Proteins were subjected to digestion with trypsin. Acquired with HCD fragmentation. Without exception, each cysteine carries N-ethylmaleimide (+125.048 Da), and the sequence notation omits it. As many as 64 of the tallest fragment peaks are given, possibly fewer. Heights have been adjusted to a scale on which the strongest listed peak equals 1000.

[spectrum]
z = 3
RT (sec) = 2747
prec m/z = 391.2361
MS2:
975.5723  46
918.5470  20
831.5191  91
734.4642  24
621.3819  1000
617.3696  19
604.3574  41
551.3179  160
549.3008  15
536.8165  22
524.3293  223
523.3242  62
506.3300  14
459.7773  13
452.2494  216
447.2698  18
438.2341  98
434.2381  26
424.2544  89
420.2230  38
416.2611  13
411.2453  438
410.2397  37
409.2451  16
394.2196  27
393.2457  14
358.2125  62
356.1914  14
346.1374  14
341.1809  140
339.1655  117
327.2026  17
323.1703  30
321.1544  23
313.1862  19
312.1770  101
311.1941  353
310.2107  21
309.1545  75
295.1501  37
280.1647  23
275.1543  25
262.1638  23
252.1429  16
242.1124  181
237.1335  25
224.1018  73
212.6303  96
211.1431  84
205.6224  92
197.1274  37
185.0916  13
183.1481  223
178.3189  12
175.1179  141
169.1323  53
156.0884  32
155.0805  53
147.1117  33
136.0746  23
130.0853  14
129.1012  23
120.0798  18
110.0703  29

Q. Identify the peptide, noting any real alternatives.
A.
  VPGSPIPIVHR (prob. 99%)

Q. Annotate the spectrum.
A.
mz,ion
175.1179,y1
312.1770,y2
411.2453,y3
524.3293,y4
621.3819,y5
311.1941,y5 2+
734.4642,y6
831.5191,y7
416.2611,y7 2+
918.5470,y8
459.7773,y8 2+
975.5723,y9
536.8165,y10 2+
358.2125,y10 3+
197.1274,b2
341.1809,b4
438.2341,b5
551.3179,b6
295.1501,y2-NH3
394.2196,y3-NH3
604.3574,y5-NH3
323.1703,b4-H2O
420.2230,b5-H2O
169.1323,a2
313.1862,a4
410.2397,a5
523.3242,a6
155.0805,internal-PG
183.1481,internal-PI-CO
185.0916,internal-SP
211.1431,internal-PI
224.1018,internal-PGS-H2O
237.1335,internal-VH
242.1124,internal-PGS
310.2107,internal-PIV
339.1655,internal-PGSP
447.2698,internal-PIVH
452.2494,internal-PGSPI
549.3008,internal-PGSPIP
110.0703,immonium H